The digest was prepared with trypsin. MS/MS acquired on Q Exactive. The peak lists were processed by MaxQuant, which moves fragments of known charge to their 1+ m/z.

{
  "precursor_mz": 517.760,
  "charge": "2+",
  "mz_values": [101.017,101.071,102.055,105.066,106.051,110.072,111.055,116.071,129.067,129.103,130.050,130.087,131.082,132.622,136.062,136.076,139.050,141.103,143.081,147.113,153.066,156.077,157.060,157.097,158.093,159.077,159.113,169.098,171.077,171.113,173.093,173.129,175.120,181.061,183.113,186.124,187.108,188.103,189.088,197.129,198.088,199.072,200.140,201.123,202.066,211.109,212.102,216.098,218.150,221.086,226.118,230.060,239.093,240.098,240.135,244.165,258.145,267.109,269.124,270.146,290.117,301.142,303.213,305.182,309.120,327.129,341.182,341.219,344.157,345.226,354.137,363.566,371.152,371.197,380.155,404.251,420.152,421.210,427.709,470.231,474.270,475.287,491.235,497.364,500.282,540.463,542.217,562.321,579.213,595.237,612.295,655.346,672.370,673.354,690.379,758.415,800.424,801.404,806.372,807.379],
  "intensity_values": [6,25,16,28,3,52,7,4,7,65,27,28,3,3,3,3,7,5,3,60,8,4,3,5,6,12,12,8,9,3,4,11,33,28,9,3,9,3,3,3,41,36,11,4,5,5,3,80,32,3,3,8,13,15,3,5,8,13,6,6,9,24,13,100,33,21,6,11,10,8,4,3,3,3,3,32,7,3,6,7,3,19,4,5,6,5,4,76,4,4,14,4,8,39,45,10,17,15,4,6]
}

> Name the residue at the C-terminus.
K, that is, lysine.

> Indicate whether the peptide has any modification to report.
Reportable modification: yes; acetylation on the N-terminus.

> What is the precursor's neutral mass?
Subtract 1.00728 from the m/z and multiply the result by 2: 1033.505 Da.

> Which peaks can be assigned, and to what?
[(147.11, "y1"), (218.15, "y2"), (305.18, "y3"), (404.25, "y4"), (475.29, "y5"), (562.32, "y6"), (690.38, "y7"), (130.05, "b1"), (129.10, "y1-18"), (130.09, "y1-17"), (200.14, "y2-18"), (201.12, "y2-17"), (672.37, "y7-18"), (673.35, "y7-17"), (800.42, "y8-18"), (801.40, "y8-17"), (199.07, "b2-18"), (327.13, "b3-18"), (542.22, "b5-18"), (102.06, "a1"), (189.09, "a2"), (131.08, "internal-SA-28"), (159.08, "internal-SA"), (159.11, "internal-VS-28"), (169.10, "internal-VS-18"), (171.11, "internal-AV"), (187.11, "internal-VS"), (188.10, "internal-SQ-28"), (198.09, "internal-SQ-18"), (216.10, "internal-SQ"), (240.14, "internal-SAV-18"), (258.15, "internal-SAV"), (344.16, "internal-SQQ"), (101.07, "imm(Q)")]

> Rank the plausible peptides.
[Acetyl]-SSQQSAVSAK (secure)

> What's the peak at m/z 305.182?
mz=305.182; ion=y3; description=the last 3 residues (SAK), charge 1+